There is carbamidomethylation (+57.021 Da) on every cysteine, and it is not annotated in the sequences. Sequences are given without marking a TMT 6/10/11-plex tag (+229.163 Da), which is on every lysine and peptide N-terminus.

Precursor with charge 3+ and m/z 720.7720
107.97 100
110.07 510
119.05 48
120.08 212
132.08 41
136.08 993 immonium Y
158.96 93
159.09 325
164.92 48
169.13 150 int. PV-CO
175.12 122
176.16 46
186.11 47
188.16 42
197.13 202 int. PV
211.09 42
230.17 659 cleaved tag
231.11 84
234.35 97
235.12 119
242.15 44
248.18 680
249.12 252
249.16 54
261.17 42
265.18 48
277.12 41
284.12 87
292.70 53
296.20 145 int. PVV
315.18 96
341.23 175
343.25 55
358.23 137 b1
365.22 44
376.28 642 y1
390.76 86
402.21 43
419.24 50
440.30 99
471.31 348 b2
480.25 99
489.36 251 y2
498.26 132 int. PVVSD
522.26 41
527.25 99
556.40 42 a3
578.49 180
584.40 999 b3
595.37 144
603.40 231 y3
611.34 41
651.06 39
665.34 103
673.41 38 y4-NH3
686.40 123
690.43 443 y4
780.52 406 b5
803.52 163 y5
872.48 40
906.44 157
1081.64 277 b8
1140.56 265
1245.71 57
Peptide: QLIPVVSDYLLSNLK
Chance of being right: 99%
Competing matches: nothing close
Mods: only the fixed ones
Calculated monoisotopic mass: 2159.2971 Da
Precursor error: -1.4 ppm
Matched intensity: 54%
Bonds covered: 10 of 14
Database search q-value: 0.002
Protein match: Huntingtin (Htt, P42859)
Location: 2778-2792

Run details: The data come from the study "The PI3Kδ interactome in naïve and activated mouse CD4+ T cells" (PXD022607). Origin (species): Mus musculus. Enzyme used for proteolysis: trypsin. MS2 spectra: HCD, acquired on Q Exactive Plus.